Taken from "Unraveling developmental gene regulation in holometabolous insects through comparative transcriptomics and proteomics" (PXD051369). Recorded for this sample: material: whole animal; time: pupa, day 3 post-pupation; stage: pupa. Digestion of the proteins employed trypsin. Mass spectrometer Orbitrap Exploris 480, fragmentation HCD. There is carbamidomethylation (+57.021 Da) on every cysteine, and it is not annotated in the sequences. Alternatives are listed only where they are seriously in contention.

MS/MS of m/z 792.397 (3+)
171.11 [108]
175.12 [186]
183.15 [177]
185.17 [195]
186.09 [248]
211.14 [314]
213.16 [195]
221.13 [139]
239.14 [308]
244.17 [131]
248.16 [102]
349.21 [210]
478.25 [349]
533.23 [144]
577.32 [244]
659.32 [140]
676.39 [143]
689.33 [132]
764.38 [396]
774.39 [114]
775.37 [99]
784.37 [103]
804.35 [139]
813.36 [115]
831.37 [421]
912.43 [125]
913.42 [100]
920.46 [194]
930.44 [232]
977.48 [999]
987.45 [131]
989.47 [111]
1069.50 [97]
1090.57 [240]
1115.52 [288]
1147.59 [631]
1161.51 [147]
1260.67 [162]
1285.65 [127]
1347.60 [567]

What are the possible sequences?
- VLTCGQGDVGQLGLGEDVVETTK (confident, 99%)

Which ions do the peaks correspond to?
* 977.48 = y9
* 1147.59 = y11
* 831.37 = b8
* 478.25 = y4
* 1115.52 = b11
* 186.09 = internal-GQ
* 577.32 = y5
* 1090.57 = y10
* 930.44 = b9
* 349.21 = y3
* 185.17 = a2
* 213.16 = b2
* 920.46 = y8
* 1260.67 = y12
* 676.39 = y6
* 659.32 = b6
* 987.45 = b10
* 912.43 = b9-H2O
* 813.36 = b8-H2O
* 774.39 = y7-NH3
* 171.11 = internal-LG
* 248.16 = y2
* 913.42 = b9-NH3

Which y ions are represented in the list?
y2, y3, y4, y5, y6, y8, y9, y10, y11 and y12.

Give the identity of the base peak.
mz=977.48; ion=y9; description=the last 9 residues (GEDVVETTK), charge 1+

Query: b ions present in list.
b2, b6, b8, b9, b10 and b11.